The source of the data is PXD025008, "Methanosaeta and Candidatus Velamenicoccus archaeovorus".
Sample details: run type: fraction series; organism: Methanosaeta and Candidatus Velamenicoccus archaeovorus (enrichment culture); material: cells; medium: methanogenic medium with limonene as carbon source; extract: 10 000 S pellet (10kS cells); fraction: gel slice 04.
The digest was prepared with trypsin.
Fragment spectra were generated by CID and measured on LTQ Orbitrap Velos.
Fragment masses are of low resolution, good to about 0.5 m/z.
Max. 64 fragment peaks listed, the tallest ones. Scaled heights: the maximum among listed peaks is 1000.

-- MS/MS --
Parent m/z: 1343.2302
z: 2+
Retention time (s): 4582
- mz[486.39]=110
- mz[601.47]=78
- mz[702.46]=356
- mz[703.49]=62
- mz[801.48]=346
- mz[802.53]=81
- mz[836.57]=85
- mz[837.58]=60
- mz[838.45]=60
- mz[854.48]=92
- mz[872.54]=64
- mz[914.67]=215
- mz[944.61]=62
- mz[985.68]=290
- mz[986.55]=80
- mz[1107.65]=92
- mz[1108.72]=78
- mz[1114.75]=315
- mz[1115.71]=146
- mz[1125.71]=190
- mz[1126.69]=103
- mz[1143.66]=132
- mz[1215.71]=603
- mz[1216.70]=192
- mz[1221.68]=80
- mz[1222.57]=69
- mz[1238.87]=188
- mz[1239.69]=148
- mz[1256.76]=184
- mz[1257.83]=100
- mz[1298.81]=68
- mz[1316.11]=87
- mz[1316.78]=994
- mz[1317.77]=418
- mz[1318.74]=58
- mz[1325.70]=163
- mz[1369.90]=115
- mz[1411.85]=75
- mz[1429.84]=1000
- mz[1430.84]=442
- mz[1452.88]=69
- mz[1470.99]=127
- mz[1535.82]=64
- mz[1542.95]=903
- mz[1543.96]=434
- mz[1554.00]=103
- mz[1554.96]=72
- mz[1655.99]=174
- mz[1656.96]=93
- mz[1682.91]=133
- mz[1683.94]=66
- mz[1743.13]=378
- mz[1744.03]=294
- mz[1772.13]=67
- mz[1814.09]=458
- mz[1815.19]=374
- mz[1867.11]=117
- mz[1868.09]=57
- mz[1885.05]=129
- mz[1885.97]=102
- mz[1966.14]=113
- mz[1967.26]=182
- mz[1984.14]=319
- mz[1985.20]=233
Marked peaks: 486.39 [y4] | 601.47 [y5] | 702.46 [y6] | 801.48 [y7] | 914.67 [y8] | 985.68 [y9] | 1114.75 [y10] | 1215.71 [y11] | 1316.78 [y12] | 1429.84 [y13] | 1542.95 [y14] | 1655.99 [y15] | 1743.13 [y16] | 1814.09 [y17] | 872.54 [b9] | 1143.66 [b12] | 1256.76 [b13] | 1369.90 [b14] | 1470.99 [b15] | 1772.13 [b18] | 1885.05 [b19] | 1984.14 [b20] | 1298.81 [y12-H2O] | 1411.85 [y13-H2O] | 854.48 [b9-H2O] | 1125.71 [b12-H2O] | 1238.87 [b13-H2O] | 1452.88 [b15-H2O] | 1554.00 [b16-H2O] | 1682.91 [b17-H2O] | 1867.11 [b19-H2O] | 1966.14 [b20-H2O] | 703.49 [y6 isotope] | 802.53 [y7 isotope] | 986.55 [y9 isotope] | 1216.70 [y11 isotope] | 1257.83 [b13 isotope] | 1317.77 [y12 isotope] | 1430.84 [y13 isotope] | 1543.96 [y14 isotope] | 1656.96 [y15 isotope] | 1744.03 [y16 isotope] | 1815.19 [y17 isotope] | 1885.97 [b19 isotope] | 1985.20 [b20 isotope]
Call: SALQNASSIASLLLTTEALVTDIPEK
Certainty: 99%
Formula: C117H201N29O42 | Monoisotopic mass: 2684.4484 Da | Backbone bonds with an ion: 14 of 25 | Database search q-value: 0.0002 | Measured neutral mass: 2684.446 Da | Residues the ladder does not order: S1-I9, I23-K26